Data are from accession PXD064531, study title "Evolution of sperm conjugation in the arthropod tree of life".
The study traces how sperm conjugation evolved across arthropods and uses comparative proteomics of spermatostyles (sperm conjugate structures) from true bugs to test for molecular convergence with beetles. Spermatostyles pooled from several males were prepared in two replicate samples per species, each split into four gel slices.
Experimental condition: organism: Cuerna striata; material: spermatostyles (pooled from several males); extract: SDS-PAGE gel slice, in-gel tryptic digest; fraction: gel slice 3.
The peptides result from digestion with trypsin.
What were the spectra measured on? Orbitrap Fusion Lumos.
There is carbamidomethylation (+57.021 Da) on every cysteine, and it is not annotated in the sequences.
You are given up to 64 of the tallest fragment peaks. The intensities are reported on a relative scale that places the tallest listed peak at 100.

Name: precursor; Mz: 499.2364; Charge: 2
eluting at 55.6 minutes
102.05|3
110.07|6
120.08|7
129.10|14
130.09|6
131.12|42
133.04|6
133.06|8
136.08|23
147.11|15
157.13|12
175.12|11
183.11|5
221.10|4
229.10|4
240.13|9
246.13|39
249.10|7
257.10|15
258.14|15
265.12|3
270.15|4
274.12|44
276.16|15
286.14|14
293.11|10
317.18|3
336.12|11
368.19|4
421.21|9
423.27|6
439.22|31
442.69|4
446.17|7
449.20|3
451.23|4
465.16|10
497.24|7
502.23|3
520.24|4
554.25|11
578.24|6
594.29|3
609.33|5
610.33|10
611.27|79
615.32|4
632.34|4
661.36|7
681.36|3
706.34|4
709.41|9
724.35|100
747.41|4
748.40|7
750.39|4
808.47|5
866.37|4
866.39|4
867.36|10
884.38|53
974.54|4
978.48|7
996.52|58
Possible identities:
1. LCIGDYEK: 0.99
Chemical formula: C43H68N10O15S; Calculated monoisotopic mass: 996.4586 Da; Precursor error: -0.4 ppm; Matched intensity: 64%; Measured neutral mass: 996.458 Da; Termini: one end was not made by the enzyme; Residues whose order the peaks leave open: none
Assigned peaks:
- imm E, 102.05
- y1-H2O, 129.10
- y1-NH3, 130.09
- imm C(cam), 133.04
- imm Y, 136.08
- y1, 147.11
- a2, 246.13
- y2-H2O, 258.14
- internal YE-CO, 265.12
- b2, 274.12
- y2, 276.16
- internal IGD, 286.14
- internal YE, 293.11
- internal GDY, 336.12
- y3-H2O, 421.21
- y3, 439.22
- y7²⁺, 442.69
- internal CIGD, 446.17
- internal IGDY, 449.20
- internal GDYE, 465.16
- y4, 554.25
- y5, 611.27
- y6-H2O, 706.34
- y6, 724.35
- y7-H2O, 866.37
- y7-NH3, 867.36
- y7, 884.38